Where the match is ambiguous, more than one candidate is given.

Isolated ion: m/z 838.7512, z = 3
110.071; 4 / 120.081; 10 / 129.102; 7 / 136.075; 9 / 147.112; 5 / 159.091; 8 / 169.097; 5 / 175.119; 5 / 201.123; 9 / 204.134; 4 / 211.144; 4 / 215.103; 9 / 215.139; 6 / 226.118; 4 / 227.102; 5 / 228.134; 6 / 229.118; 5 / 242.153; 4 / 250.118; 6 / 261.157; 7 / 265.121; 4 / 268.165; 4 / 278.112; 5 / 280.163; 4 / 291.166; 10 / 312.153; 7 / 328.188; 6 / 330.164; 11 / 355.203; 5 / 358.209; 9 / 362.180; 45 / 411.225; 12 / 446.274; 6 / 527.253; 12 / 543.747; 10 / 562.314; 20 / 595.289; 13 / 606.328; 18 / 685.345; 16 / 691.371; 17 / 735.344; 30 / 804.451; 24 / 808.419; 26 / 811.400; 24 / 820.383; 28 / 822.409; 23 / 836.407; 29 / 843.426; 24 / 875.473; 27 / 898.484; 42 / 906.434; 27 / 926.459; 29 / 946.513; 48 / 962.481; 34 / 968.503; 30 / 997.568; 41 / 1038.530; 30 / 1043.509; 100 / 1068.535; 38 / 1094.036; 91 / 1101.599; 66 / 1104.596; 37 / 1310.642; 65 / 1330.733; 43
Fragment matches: y20^2 1043.509, y21^2 1094.036, y14 1310.642, y10 946.513, b20-NH3^2 1068.535, b13^2 735.344, y17-NH3^2 836.407, y18^2 926.459, b15^2 820.383, y9 875.473, y8 804.451, b15-H2O^2 811.400, y6 562.314, y7 691.371, b4-H2O 411.225, int DLT 330.164, y3 291.166, imm(Y) 136.075, b2 215.103, int SL 201.123, y1-H2O 129.102, int DLT-H2O 312.153, b3 328.188, int LT 215.139, int DL 229.118, y1 147.112, imm(H) 110.071, y2 204.134
Suggested sequence: VDLTYAYQHLGADVAALESLASGK plus a sodium ion in place of a proton (+21.982 Da), site not determined
Estimated confidence: 90%
Source protein: 4Fe-4S Mo/W bis-MGD-type domain-containing protein (PPAR00522_LOCUS2517, A0A7S0YAQ0)

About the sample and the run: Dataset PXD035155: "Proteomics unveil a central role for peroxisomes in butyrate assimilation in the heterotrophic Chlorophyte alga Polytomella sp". The sample comes from Polytomella sp. SAG 198.80. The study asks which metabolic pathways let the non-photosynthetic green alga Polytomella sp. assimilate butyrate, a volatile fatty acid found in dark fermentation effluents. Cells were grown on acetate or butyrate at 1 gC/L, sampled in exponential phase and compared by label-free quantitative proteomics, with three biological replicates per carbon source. Sample details: strain: SAG 198.80; material: cells; medium: HBP medium with butyrate (1 gC/L); time: exponential growth phase. The digest was prepared with trypsin. What were the spectra measured on? Q Exactive HF.